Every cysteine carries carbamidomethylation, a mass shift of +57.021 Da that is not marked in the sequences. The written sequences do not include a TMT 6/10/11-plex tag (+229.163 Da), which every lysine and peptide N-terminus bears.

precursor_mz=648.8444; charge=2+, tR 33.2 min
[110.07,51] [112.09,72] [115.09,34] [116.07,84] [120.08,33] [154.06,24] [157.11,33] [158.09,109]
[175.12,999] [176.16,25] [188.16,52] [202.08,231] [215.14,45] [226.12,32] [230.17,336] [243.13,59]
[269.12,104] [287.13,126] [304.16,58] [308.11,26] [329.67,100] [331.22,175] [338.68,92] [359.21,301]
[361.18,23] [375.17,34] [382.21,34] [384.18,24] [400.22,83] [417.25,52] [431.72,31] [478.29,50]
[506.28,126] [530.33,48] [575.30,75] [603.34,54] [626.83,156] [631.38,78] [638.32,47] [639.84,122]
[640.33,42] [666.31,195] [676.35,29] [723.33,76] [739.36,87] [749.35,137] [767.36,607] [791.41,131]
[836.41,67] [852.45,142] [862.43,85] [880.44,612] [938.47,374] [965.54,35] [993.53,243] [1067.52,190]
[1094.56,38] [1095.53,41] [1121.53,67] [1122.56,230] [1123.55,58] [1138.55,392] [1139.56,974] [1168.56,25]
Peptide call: EFCTLLER (99%)
Modified residues: only the fixed ones
Theoretical neutral mass: 1295.6747 Da
Precursor error: -0.3 ppm
Share of listed intensity explained: 65%
Bonds covered: 7 of 7
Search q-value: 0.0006
Ion assignments: 175.12 is y1 | 304.16 is y2 | 417.25 is y3 | 530.33 is y4 | 631.38 is y5 | 791.41 is y6 | 938.47 is y7 | 359.21 is b1 | 506.28 is b2 | 666.31 is b3 | 767.36 is b4 | 880.44 is b5 | 993.53 is b6 | 1122.56 is b7 | 157.11 is y1-18 | 158.09 is y1-17 | 287.13 is y2-17 | 400.22 is y3-17 | 749.35 is b4-18 | 862.43 is b5-18 | 331.22 is a1 | 478.29 is a2 | 638.32 is a3 | 739.36 is a4 | 852.45 is a5 | 639.84 is precursor-18^2 | 640.33 is precursor-17^2 | 215.14 is TL internal | 243.13 is LE internal | 308.11 is FC internal | 375.17 is CTL internal | 112.09 is imm(R-17) | 120.08 is imm(F) | 230.17 is cleaved tag

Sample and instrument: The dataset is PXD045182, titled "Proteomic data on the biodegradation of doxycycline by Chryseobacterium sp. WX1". Source species: Chryseobacterium sp. P567. Experimental condition: strain: WX1; material: cells; time: 24 h; medium: doxycycline degradation medium. Enzyme: trypsin. Setup: Orbitrap Exploris 480, HCD.